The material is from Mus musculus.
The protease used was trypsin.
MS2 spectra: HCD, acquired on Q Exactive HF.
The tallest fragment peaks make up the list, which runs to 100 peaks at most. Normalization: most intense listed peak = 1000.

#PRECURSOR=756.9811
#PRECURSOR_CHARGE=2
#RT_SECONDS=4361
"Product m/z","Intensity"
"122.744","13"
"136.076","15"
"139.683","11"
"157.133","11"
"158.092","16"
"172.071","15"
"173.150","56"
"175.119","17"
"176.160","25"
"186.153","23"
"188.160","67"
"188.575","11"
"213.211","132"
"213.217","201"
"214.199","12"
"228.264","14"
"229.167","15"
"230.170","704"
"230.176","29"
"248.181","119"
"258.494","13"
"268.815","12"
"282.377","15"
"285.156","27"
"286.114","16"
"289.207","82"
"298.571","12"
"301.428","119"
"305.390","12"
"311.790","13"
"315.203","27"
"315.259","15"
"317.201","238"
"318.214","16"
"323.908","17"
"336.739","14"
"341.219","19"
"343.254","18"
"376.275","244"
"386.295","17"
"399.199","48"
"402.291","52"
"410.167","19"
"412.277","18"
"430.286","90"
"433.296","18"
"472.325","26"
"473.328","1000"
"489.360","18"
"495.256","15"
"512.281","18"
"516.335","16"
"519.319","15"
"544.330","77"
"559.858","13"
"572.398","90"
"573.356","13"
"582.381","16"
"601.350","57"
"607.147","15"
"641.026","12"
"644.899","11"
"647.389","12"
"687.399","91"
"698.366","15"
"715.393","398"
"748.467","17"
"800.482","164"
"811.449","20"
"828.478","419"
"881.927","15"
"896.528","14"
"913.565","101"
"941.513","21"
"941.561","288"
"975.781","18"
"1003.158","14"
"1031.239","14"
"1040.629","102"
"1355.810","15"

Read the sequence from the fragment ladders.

The uncharged mass of the precursor at m/z 756.9811 (2+) is 1511.948 Da.

The y series is read from the C-terminus and starts from water plus a proton (19.018):
y1 376.275: +357.257 = K(+229.16)
y2 473.328: +97.053 = P
y3 572.398: +99.070 = V
Last y -> MH+ (whole peptide): 940.56 = a gap (residues unknown)

b series, read from the N-terminus, starting from a proton (1.007):
b1 317.201: +316.194 = S with the terminal +229.16
b2 430.286: +113.085 = L/I
b3 544.330: +114.044 = N
b4 601.350: +57.020 = G
b5 715.393: +114.043 = N
b6 828.478: +113.085 = L/I
b7 941.561: +113.083 = L/I
b8 1040.629: +99.068 = V
Gap from the last b ion to MH+ - H2O: 454.32 = maybe K(+229.16) + P; order not shown

The spectrum is assigned to (tmt)-SLNGNLLVPK(tmt), calculated mass 1511.944 Da. The mass differences alone cannot distinguish L from I.

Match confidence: firm, 99%
Assignments:
NG internal	172.071
intact tag	230.170
LNG internal	285.156
NGN internal	286.114
a1	289.207
b1	317.201
NLL internal	341.219
y1	376.275
LNGN internal	399.199
a2	402.291
b2-H2O	412.277
b2	430.286
y2	473.328
a3	516.335
b3	544.330
y3	572.398
a4	573.356
b4	601.350
a5	687.399
b5-NH3	698.366
b5	715.393
p-NH3++	748.467
a6	800.482
b6-NH3	811.449
b6	828.478
a7	913.565
b7	941.561
b8	1040.629